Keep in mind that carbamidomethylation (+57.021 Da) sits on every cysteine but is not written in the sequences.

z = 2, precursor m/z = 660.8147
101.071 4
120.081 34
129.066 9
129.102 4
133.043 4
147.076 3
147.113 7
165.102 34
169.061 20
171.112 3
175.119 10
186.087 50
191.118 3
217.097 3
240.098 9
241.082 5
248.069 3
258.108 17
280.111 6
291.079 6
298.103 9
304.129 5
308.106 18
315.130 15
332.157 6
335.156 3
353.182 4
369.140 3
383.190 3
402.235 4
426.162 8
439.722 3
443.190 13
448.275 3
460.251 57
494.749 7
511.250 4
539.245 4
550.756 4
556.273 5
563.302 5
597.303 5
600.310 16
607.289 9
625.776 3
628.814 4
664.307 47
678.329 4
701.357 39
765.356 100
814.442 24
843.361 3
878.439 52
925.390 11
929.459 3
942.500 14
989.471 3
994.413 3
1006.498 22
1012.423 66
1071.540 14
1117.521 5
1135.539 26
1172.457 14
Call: GQEQLTGM[Oxidation]PSTR
Reliability: 0.99
Other contenders: none
Intensity explained: 67%; Cleavages seen: 8 of 11; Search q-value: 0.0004; Order taken from the database: G1-Q2, P9-T11
What each peak is:
- y1, 175.119
- y4, 460.251
- y5, 607.289
- y6, 664.307
- y7, 765.356
- y8, 878.439
- y8²⁺, 439.722
- y9, 1006.498
- y10, 1135.539
- b2, 186.087
- b3, 315.130
- b4, 443.190
- b5, 556.273
- y6-CH4SO, 600.310
- y7-CH4SO, 701.357
- y8-CH4SO, 814.442
- y9-CH4SO, 942.500
- y9-NH3, 989.471
- y9-H2O²⁺, 494.749
- y10-CH4SO, 1071.540
- y10-H2O, 1117.521
- b2-NH3, 169.061
- b3-NH3, 298.103
- b4-NH3, 426.162
- b5-NH3, 539.245
- b8-H2O, 843.361
- p-CH4SO²⁺, 628.814
- internal QE-H2O, 240.098
- internal QE, 258.108
- imm. Q, 101.071

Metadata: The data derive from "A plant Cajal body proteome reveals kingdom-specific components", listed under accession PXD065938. The sample under study is from Nicotiana benthamiana. Formaldehyde-fixed leaves; FANS then FAPS of CoilinA-GFP particles, ultracentrifugation; or TurboID biotin labelling with streptavidin enrichment. SDS-PAGE in-gel digestion, C18 StageTips; nanoLC-MS/MS on Exploris 480 (top20 HCD) or Q Exactive HF (top7). Recorded for this sample: material: leaf nuclear fractions and isolated Cajal bodies; extract: fluorescence-activated sorted nuclei and particles, crosslink reversed; method: label-free, Orbitrap Exploris 480, top20 HCD; pooled peak list. Digestion enzyme: trypsin. Fragment m/z values are singly charged equivalents where a charge could be assigned, and as recorded otherwise.